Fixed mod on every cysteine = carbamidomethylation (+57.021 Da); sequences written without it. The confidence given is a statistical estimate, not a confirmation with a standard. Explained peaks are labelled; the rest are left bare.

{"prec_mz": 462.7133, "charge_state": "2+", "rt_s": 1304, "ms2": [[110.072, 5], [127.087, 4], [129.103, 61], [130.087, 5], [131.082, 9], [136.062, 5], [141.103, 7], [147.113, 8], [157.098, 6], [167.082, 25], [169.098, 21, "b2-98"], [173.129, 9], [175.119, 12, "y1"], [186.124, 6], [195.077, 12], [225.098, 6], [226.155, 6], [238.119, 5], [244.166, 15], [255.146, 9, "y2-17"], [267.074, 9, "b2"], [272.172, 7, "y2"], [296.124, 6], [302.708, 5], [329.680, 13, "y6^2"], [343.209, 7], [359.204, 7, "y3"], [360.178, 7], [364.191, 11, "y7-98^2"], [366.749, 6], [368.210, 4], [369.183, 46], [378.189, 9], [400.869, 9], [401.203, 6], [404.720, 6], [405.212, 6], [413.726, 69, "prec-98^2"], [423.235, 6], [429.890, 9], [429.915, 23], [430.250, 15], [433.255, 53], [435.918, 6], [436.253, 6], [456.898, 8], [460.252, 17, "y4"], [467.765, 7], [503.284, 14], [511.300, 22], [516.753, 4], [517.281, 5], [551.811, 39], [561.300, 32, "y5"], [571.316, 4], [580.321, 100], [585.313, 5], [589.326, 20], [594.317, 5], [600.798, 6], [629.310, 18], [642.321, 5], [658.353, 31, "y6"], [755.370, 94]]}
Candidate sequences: {"VS[Phospho]PTTSPR": 0.99}
Modifications: phosphorylation on S2
Chemical formula: C35H62N11O16P
Precursor error: +0.7 ppm
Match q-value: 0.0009
Protein: GAS2-like protein 1 (GAS2L1, Q99501)
Position in protein: 296-303
Neutral mass: 923.412 Da
Stretches of unproven order: V1-S2

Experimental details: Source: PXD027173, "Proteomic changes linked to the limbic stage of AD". The specimen is from Homo sapiens. Peptides were produced with trypsin as the protease. Fragmentation was carried out by HCD, with Q Exactive HF as the instrument.